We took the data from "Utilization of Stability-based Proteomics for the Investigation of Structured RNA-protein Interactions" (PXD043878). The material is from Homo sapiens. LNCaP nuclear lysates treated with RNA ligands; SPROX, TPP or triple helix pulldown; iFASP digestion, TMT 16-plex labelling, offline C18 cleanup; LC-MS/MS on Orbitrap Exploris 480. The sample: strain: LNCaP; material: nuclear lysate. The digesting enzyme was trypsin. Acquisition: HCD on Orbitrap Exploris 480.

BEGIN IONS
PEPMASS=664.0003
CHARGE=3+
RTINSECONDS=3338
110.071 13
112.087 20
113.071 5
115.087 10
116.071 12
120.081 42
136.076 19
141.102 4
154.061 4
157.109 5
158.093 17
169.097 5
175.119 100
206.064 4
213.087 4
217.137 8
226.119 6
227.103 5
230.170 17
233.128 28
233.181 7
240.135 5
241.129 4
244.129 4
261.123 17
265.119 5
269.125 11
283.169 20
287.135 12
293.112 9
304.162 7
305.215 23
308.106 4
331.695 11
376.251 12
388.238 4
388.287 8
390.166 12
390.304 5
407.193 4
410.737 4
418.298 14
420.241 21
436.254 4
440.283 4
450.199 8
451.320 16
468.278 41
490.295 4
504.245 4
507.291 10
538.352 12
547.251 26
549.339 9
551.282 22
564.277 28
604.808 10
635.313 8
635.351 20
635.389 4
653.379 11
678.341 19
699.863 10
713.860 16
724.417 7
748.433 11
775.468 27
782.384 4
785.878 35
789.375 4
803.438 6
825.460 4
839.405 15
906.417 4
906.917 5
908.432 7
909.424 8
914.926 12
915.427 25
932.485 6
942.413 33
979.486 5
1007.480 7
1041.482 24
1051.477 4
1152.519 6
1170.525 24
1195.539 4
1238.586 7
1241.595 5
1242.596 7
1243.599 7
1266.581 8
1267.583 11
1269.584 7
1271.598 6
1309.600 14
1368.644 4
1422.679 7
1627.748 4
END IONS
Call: (tmtpro)-DMIREVCGFAPYER
How sure: 0.99
Alternatives: none found
Modified residues: a TMTpro tag on the N-terminus
Chemical formula: C81[13C]7H137N21[15N]2O25S2
Precursor mass error: +0.9 ppm
Intensity explained: 55%
Species: Homo sapiens
Measured neutral mass: 1988.979 Da
Ion assignments: 175.119 [y1], 304.162 [y2], 564.277 [y4], 635.313 [y5], 782.384 [y6], 839.405 [y7], 942.413 [y8], 1041.482 [y9], 1170.525 [y10], 785.878 [y13 2+], 420.241 [b1], 551.282 [b2], 410.737 [b4 2+], 604.808 [b8 2+], 678.341 [b9 2+], 713.860 [b10 2+], 908.432 [b13 2+], 157.109 [y1-H2O], 158.093 [y1-NH3], 287.135 [y2-NH3], 450.199 [y3-NH3], 547.251 [y4-NH3], 1152.519 [y10-H2O], 1309.600 [y11-NH3], 1422.679 [y12-NH3], 803.438 [b4-NH3], 932.485 [b5-NH3], 141.102 [int AP-CO], 169.097 [int AP], 233.128 [int PY-CO], 261.123 [int PY], 265.119 [int YE-CO], 293.112 [int YE], 308.106 [int CGF], 390.166 [int PYE], 112.087 [imm(R-NH3)], 120.081 [imm(F)], 136.076 [imm(Y)], 305.215 [cleaved tag]